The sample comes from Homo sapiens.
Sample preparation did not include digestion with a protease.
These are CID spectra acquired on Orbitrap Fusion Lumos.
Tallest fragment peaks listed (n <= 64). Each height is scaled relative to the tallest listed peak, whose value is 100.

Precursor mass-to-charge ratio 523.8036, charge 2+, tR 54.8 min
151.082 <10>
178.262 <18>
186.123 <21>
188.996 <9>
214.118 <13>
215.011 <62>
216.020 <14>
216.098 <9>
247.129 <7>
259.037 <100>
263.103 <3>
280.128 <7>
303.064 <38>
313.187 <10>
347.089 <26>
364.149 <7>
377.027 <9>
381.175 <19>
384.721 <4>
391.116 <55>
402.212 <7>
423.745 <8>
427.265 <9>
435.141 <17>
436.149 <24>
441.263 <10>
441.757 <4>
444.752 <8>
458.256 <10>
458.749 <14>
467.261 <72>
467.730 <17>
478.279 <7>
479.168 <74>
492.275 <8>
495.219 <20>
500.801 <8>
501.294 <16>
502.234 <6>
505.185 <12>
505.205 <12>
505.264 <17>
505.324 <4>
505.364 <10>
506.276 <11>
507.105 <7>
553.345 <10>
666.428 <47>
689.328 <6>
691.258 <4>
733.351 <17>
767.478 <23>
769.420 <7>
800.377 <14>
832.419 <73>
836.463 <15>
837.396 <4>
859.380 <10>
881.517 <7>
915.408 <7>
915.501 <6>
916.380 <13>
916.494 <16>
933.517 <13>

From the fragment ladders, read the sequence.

A precursor at m/z 523.8036 with charge 2+ means a neutral mass of 1045.593 Da.

y ladder as read from the C-terminus, with water plus a proton (19.018) as the base:
y2 280.128: +261.110 = perhaps F + N (order unknown)
y3 381.175: +101.047 = T
y 836.463: +455.288 = an unresolved gap
y 933.517: +97.054 = P
From the final y ion to the whole peptide (MH+): 113.08 = L/I

Here is the b series, read from the N-terminus and starting from a proton (1.007):
b 553.345: +552.338 = an unresolved gap
b 666.428: +113.083 = L/I
b 767.478: +101.050 = T
b 881.517: +114.039 = N
From: last b ion; to: whole peptide (MH+ - H2O); difference: 147.07 = F

Across the two ladders, b 553.345 to the complement of y 836.463: 342.20 = an unresolved gap

Reading, N- to C-terminus: LP[342.20]LTNF (unresolved stretches are given as masses). L = Leu or Ile.

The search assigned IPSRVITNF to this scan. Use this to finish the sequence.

342.20 Da is SRV, whose residues add up to 342.202.
The peptide's calculated mass is 1045.592 Da.

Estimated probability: 0.99
Identified fragments: y2 +NF = 280.128, y3 +T = 381.175, y7 = 836.463, y8 +P = 933.517, y8(2+) = 467.261, b5 = 553.345, b6 +I = 666.428, b7 +T = 767.478, b8 +N = 881.517, b8(2+) = 441.263, y2-17 = 263.103, y3-17 = 364.149, y8-18 = 915.501, y8-17 = 916.494, y8-18(2+) = 458.256, y8-17(2+) = 458.749